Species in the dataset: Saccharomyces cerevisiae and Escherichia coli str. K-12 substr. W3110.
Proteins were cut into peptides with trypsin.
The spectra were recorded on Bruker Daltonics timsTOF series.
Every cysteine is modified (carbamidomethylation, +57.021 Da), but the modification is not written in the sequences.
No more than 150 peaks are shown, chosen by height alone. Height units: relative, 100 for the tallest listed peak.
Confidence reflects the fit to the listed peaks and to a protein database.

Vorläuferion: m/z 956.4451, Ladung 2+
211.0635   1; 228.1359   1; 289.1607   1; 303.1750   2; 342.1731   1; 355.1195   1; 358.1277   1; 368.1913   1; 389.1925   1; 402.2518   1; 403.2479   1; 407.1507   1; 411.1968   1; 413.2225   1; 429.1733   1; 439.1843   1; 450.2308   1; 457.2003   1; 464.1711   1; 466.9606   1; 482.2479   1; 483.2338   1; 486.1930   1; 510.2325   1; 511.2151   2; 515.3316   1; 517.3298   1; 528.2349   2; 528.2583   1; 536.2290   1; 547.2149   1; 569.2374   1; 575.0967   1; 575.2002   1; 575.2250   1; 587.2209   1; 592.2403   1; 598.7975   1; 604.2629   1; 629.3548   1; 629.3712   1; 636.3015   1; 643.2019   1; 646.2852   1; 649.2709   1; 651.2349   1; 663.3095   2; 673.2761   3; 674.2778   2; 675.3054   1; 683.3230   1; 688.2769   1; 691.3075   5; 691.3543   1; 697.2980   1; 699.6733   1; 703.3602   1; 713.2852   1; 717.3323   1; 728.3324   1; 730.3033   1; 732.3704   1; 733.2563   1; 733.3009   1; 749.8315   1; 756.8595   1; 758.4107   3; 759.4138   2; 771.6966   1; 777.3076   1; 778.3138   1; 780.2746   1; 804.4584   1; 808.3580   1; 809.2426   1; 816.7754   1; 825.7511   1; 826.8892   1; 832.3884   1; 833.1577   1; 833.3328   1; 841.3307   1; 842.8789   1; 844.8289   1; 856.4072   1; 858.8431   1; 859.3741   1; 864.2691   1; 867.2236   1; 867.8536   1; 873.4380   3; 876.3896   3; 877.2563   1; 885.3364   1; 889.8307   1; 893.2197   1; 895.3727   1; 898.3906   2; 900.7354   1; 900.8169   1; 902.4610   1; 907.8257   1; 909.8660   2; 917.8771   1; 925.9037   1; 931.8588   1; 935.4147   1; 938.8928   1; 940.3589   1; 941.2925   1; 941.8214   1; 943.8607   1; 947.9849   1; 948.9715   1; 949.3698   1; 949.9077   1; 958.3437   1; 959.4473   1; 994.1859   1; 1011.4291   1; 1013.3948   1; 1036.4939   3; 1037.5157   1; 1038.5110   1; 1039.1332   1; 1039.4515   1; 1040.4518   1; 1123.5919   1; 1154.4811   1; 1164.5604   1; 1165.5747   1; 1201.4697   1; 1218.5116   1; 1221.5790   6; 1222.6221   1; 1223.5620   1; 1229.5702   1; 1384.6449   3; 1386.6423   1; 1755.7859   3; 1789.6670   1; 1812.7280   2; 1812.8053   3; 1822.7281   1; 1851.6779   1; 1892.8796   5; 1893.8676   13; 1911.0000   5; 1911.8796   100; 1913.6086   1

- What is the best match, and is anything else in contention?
  - VGANDAYGQYDENLVQR, firm

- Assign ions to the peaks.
  b3 228.1359, y2 303.1750, b4 342.1731, internal QYD 407.1507, b5 457.2003, b6-18 510.2325, b6-17 511.2151, y4 515.3316, b6 528.2349, y5 629.3712, a7 663.3095, b7 691.3075, b8-18 730.3033, y6 758.4107, y6 iso1 759.4138, y14^2+ 842.8789, y7-17 856.4072, y7 873.4380, b9 876.3896, y16-17^2+ 898.3906, y8 1036.4939, b10 1039.4515, b10 iso1 1040.4518, b11 1154.4811, y9 1164.5604, y10 1221.5790, y11 1384.6449, y15 1755.7859, y16 1812.8053, p 1911.8796